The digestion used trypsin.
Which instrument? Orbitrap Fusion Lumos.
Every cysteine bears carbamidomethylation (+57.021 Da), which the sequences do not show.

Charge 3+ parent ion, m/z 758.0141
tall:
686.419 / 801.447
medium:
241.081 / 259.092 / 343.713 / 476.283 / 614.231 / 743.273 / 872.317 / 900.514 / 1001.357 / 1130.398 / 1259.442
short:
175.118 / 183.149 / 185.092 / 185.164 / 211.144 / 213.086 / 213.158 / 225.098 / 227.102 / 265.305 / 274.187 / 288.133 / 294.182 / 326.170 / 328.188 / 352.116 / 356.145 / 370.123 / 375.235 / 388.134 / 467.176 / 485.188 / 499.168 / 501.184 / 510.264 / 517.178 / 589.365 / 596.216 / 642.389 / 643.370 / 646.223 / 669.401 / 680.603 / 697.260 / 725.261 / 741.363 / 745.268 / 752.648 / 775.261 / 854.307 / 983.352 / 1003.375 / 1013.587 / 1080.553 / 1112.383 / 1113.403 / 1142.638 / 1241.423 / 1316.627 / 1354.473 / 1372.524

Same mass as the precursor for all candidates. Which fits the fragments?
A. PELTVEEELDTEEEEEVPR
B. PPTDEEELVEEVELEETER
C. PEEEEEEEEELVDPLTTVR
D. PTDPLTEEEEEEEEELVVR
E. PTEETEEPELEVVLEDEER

C. The number of matched b and y ions is 2 for A, 1 for B, 21 for C, 2 for D and 1 for E.

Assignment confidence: 99%
Ions assigned:
175.12 y_1
183.15 internal-PL-CO
185.09 internal-DP-CO
185.16 internal-LV-CO
211.14 internal-PL
213.09 internal-DP
213.16 internal-LV
227.10 b_2
241.08 internal-EE-H2O
259.09 internal-EE
274.19 y_2
326.17 internal-DPL
328.19 internal-LVD
343.71 y_6^2
356.15 b_3
370.12 internal-EEE-H2O
375.24 y_3
388.13 internal-EEE
467.18 b_4-H2O
476.28 y_4
485.19 b_4
517.18 internal-EEEE
589.37 y_5
596.22 b_5-H2O
614.23 b_5
686.42 y_6
725.26 b_6-H2O
743.27 b_6
801.45 y_7
854.31 b_7-H2O
872.32 b_7
900.51 y_8
983.35 b_8-H2O
1001.36 b_8
1013.59 y_9
1112.38 b_9-H2O
1130.40 b_9
1142.64 y_10
1241.42 b_10-H2O
1259.44 b_10
1372.52 b_11